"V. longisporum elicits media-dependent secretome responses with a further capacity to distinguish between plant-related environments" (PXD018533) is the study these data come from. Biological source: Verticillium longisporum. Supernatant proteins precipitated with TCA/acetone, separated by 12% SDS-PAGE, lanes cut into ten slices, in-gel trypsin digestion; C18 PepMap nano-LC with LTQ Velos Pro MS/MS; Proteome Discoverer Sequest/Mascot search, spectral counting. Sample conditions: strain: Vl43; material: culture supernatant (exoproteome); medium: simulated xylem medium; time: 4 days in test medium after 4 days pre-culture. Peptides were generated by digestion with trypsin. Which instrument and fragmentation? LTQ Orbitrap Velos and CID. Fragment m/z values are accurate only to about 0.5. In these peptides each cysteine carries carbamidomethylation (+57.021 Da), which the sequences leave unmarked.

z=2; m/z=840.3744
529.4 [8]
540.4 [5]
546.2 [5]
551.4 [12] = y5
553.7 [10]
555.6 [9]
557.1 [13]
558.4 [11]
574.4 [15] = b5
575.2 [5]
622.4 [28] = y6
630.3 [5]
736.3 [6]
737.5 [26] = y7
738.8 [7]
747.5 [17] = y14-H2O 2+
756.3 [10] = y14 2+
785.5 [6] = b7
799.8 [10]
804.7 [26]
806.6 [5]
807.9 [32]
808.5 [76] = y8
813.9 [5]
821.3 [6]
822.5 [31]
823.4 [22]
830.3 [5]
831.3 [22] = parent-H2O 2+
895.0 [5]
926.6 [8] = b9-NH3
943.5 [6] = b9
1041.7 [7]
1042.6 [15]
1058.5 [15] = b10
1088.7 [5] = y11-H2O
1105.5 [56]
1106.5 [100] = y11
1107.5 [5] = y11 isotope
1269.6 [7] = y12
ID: APQNYPNSAN[+0.9840]AAM[+15.9949]ASR
Confidence: 0.98
Modifications: deamidation on N10 and oxidation on M13; Formula: C68H106N22O26S; Monoisotopic mass: 1678.7369 Da; Error: -1.6 ppm; Matched intensity: 54%; Bonds covered: 8 of 15; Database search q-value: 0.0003; Source protein: Tyrosinase like protein (HYQ45_015146, A0A8I2Z9I3); Species: Verticillium longisporum